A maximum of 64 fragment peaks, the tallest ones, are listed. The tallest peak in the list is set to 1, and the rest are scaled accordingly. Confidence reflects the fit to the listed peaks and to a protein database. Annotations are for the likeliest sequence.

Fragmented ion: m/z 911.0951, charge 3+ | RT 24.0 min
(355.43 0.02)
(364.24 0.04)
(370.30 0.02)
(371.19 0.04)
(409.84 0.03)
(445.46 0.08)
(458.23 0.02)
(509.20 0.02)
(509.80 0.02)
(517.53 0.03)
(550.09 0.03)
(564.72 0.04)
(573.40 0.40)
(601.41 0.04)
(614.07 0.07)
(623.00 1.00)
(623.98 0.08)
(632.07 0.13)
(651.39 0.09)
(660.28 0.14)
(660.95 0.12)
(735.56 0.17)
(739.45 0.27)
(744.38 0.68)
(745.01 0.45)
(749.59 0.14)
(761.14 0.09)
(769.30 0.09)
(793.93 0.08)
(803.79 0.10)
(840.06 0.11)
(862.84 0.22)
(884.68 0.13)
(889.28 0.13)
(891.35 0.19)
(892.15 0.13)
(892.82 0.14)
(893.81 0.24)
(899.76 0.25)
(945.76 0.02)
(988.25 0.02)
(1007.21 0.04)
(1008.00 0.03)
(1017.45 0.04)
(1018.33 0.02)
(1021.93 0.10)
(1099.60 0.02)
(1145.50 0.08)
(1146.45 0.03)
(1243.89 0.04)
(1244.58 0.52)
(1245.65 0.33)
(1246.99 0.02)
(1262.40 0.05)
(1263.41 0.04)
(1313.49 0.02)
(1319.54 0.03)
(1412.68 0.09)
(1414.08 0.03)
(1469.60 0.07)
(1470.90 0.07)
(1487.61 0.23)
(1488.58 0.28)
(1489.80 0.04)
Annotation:
371.19  y3 +PVR
458.23  y4 +S
739.45  y7 +PPS
1007.21  y9 +S[Phospho]T
1262.40  y12 +PGT
632.07  y12^2+
1319.54  y13 +G
660.28  y13^2+
1487.61  y15 +PA
744.38  y15^2+
793.93  y16^2+ +V
601.41  b3 +[TMT6plex]-QEN
761.14  b4 +C[Carbamidomethyl]
889.28  b6 +GA
1017.45  b7 +Q
1145.50  b8 +Q
1244.58  b9 +V
1412.68  b11 +PA
1469.60  b12 +G
862.84  b15^2+ +PGT
651.39  y13-H2O^2+
1488.58  y16-H3PO4
573.40  a3 or b8^2+
623.00  b9^2+ or y12-H2O^2+
735.56  b12^2+ or y15-H2O^2+
1018.33  b7 isotope
1146.45  b8 isotope
1245.65  b9 isotope
1263.41  y12 isotope
Top hit: [TMT6plex]-QENC[Carbamidomethyl]GAQQVPAGPGTS[Phospho]TPPSSPVR (0.55) or [TMT6plex]-QENC[Carbamidomethyl]GAQQVPAGPGTST[Phospho]PPSSPVR (0.45)
These differ only in where the modification sits.
Protein's organism: Homo sapiens | Neutral mass: 2730.263 Da

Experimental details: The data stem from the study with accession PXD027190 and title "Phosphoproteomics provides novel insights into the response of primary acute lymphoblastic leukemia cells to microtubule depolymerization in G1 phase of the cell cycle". The origin of the sample is Homo sapiens. The study asks which protein expression and phosphorylation changes follow microtubule depolymerization by vincristine in G1-phase primary acute lymphoblastic leukemia cells. Elutriated G1 cells were treated with vehicle or vincristine for 12 h, with or without palbociclib pretreatment to block death induction, in biological triplicate and measured by TMT-multiplexed phosphoproteomics and total proteomics. Protein digestion was performed with trypsin. MS instrument: Orbitrap Fusion Lumos. Fragments were measured at unit resolution, so match them within 0.5 m/z.